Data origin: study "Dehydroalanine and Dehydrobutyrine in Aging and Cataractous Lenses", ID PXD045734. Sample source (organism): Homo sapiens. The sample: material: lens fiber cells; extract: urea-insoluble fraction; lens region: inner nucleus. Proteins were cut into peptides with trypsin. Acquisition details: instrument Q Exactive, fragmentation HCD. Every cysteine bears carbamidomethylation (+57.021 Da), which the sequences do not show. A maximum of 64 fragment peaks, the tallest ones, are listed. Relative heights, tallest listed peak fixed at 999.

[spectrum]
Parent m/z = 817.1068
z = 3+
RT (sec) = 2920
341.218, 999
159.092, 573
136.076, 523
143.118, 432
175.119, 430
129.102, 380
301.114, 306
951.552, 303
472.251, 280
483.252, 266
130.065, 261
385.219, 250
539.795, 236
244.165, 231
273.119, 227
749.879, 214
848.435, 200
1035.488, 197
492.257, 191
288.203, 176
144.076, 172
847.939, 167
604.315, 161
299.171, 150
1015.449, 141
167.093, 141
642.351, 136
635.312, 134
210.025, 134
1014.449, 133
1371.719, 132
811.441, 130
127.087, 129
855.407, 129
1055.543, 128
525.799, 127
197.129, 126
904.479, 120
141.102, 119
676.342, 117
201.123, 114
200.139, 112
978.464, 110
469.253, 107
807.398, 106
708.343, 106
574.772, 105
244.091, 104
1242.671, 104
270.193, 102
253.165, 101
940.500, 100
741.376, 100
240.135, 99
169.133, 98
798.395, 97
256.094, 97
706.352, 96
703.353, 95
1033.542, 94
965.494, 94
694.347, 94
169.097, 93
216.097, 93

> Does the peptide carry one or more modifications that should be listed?
Yes. Modification(s): deamidation on Q5.

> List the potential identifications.
* LRDKQ[Deamidated]WHLEGSFPVLATEPPK (prob. 0.90)

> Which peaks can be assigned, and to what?
b2-NH3++ = 127.087; y1-H2O = 129.102; immonium W = 159.092; int. PV-CO = 169.133; int. PV = 197.129; y2 = 244.165; b2-NH3 = 253.165; b2 = 270.193; y3 = 341.218; b3 = 385.219; b7++ = 483.252; b8++ = 539.795; b9++ = 604.315; b5 = 642.351; b11++ = 676.342; b12++ = 749.879; b13++ = 798.395; y15++ = 811.441; b14++ = 847.939; b14++ isotope = 848.435; b15++ = 904.479; y9 = 951.552; b7 = 965.494; y12 = 1242.671; y13 = 1371.719

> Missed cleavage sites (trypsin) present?
The enzyme failed to cut after R2 and K4, giving a count of 2.

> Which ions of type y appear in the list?
y2, y3, y9, y12, y13 and y15.

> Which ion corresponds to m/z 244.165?
m/z 244.165 is labelled y2, which refers to the last 2 residues (PK), charge 1+.